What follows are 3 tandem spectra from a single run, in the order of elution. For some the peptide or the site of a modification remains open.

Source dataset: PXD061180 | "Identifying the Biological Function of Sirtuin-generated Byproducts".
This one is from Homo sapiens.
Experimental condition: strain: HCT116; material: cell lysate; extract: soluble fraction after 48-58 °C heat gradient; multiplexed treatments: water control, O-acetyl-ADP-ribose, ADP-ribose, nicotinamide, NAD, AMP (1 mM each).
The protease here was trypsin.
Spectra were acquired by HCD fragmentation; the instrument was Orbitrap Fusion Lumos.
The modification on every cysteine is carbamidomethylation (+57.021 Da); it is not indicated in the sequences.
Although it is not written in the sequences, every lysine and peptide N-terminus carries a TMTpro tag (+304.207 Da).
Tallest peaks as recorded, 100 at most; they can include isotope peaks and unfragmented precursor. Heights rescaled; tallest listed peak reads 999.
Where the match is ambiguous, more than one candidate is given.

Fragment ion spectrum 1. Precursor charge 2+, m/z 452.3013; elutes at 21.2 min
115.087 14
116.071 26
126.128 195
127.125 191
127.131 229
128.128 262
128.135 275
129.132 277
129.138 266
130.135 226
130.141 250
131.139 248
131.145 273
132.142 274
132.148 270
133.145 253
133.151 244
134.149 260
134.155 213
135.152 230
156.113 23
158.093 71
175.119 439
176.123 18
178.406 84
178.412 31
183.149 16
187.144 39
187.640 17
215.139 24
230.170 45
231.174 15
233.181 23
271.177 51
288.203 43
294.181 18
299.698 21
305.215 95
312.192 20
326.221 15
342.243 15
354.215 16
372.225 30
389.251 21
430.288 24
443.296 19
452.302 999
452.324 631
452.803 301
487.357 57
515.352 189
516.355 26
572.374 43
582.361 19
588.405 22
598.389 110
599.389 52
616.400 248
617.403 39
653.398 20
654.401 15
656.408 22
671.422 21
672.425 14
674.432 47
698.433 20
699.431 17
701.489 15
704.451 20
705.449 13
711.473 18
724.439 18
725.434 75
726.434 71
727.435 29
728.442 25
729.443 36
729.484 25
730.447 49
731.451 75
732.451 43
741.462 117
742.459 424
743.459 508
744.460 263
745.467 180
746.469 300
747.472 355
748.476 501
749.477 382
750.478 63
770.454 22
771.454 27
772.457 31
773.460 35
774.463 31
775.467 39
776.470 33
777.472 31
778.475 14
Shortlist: unidentified

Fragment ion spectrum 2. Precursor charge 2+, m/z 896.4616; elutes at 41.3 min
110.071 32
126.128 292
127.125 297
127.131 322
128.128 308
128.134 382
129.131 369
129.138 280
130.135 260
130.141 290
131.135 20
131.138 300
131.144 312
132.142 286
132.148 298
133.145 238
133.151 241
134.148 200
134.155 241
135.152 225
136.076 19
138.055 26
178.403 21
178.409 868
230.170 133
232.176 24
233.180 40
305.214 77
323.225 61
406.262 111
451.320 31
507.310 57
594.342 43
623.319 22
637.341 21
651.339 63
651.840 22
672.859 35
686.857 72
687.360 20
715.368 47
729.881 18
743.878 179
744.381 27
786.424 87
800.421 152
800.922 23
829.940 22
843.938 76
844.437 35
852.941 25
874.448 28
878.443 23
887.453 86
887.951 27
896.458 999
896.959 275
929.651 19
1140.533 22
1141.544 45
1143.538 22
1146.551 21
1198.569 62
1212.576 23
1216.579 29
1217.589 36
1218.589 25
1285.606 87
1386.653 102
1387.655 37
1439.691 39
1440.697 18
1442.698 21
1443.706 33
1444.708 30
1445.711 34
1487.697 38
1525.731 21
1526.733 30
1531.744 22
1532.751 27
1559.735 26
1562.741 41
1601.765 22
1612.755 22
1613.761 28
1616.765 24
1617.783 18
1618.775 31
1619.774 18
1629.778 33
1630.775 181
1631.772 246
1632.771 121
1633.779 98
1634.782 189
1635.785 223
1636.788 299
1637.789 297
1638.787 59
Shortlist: unassigned

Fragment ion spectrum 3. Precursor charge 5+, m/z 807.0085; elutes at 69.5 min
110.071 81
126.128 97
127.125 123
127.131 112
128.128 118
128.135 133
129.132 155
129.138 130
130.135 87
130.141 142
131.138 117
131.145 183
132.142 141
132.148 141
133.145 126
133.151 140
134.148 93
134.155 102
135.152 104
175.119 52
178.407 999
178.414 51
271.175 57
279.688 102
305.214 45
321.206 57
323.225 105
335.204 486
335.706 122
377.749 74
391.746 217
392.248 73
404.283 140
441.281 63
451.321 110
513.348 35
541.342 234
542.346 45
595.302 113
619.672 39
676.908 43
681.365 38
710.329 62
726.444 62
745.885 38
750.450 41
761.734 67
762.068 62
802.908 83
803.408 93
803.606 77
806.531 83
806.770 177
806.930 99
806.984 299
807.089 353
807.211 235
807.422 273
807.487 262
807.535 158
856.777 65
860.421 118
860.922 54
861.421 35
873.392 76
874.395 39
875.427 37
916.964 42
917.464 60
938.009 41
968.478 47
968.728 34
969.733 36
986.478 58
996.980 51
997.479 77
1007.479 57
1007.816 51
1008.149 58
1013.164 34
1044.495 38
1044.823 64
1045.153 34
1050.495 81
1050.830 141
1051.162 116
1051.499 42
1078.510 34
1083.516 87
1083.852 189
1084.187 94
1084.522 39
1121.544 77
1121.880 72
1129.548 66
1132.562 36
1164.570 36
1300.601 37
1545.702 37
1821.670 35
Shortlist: not identified